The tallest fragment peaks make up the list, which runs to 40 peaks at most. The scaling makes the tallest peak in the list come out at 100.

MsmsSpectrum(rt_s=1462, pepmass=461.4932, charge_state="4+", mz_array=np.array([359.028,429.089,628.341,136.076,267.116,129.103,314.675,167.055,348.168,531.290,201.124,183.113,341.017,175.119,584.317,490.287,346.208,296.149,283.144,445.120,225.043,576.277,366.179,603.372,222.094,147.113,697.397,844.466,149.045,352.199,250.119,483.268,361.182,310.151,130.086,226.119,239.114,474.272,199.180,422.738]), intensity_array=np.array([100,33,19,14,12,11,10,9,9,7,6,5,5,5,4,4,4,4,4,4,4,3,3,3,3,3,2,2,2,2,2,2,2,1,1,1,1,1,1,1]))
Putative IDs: {"EVHLDKNYFLTHAQK": "99%"}
Modifications: none
Error: +0.7 ppm
Matched intensity: 21%
Observed mass: 1841.944 Da
Fragment ions: 129.10 [y1-H2O]; 130.09 [y1-NH3]; 136.08 [Y immonium]; 147.11 [y1]; 201.12 [a2]; 346.21 [y3]; 348.17 [b3-H2O]; 366.18 [b3]; 422.74 [y7^2+]; 483.27 [y4]; 576.28 [b5-H2O]; 584.32 [y5]; 697.40 [y6]; 844.47 [y7]

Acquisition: This one is from Salmo salar. Sample conditions: material: skin mucus; time: 7 weeks of feeding. Enzymatic digestion was performed using trypsin. Mass spectrometer Q Exactive, fragmentation HCD.